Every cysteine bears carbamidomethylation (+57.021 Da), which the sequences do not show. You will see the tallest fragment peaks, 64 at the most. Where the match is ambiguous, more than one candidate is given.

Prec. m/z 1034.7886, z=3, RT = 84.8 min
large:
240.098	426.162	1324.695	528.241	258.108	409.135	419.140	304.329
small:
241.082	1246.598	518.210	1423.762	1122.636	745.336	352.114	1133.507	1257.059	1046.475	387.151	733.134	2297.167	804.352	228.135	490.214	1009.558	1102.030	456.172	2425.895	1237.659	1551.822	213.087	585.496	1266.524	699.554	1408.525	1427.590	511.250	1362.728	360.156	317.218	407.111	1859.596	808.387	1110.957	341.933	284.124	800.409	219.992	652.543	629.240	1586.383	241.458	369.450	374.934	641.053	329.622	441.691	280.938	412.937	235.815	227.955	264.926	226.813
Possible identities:
1. EQEGFPNEDESNHETILSEIFEHEDK, probability 90%
Monoisotopic mass: 3101.3374 Da
Share of listed intensity explained: 40%
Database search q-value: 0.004
Stretches of unproven order: E1-Q2, G4-I16, E19-I20, F21-E22, H23-K26
Assigned peaks: 240.098 = b2-H2O, 241.082 = b2-NH3, 258.108 = b2, 387.151 = b3, 426.162 = b4-H2O, 456.172 = internal PNED, 528.241 = y4, 804.352 = y6, 1046.475 = y8, 1133.507 = y9, 1246.598 = y10

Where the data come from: The protein sample was treated with trypsin for digestion. The instrument in this experiment was Q Exactive.